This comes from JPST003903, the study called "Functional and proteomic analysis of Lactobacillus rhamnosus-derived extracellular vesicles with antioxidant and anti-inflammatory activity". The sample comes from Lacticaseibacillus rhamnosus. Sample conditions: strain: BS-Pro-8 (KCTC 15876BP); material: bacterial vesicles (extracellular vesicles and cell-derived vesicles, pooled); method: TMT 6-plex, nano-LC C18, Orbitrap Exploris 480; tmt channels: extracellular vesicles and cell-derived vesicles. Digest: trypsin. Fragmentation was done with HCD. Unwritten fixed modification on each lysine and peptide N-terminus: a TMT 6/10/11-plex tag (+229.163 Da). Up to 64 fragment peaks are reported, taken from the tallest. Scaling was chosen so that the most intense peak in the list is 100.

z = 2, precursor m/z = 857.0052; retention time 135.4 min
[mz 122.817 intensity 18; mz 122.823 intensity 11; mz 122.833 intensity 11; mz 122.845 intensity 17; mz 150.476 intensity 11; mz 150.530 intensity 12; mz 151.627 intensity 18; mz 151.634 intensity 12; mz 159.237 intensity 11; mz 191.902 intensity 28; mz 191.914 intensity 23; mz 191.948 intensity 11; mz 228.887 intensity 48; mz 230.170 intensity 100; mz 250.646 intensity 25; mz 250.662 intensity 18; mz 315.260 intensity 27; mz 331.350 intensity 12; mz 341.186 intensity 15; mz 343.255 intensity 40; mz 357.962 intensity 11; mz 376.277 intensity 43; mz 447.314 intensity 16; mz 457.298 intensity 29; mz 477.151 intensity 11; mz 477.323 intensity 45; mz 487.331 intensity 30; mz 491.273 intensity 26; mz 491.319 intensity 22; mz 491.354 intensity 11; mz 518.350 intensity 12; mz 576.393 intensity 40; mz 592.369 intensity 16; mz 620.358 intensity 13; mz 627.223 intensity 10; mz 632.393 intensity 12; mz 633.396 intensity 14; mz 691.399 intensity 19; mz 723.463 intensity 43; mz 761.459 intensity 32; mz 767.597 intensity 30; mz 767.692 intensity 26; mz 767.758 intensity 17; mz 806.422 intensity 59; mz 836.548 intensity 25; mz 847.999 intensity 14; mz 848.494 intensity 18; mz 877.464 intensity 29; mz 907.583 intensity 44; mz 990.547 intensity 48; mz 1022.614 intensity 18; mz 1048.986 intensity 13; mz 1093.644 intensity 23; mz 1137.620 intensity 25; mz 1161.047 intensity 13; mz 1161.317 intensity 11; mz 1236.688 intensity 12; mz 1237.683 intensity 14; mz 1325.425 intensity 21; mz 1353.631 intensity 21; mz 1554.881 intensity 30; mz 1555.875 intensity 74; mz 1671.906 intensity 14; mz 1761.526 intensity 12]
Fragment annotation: 376.28 (y1 +K) | 477.32 (y2 +T) | 576.39 (y3 +V) | 723.46 (y4 +F) | 836.55 (y5 +I) | 907.58 (y6 +A) | 1022.61 (y7 +D) | 1093.64 (y8 +A) | 343.26 (b1 +L) | 457.30 (b2 +N) | 620.36 (b3 +Y) | 691.40 (b4 +A) | 806.42 (b5 +D) | 877.46 (b6 +A) | 990.55 (b7 +I) | 1137.62 (b8 +F) | 1236.69 (b9 +V) | 315.26 (a1) | 592.37 (a3) | 848.00 (prec-H2O++) | 848.49 (prec-NH3++) | 230.17 (cleaved tag) | 1237.68 (b9 isotope)
Assignment: LNYADAIFVTK
Assignment confidence: very strong, 99%
Modified residues: only the fixed ones
Elemental formula: C75[13C]8H131N15[15N]2O21
Error: +2.6 ppm
Explained intensity: 49%
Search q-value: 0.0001
Measured neutral mass: 1711.996 Da
Order not fixed by the main ion series: none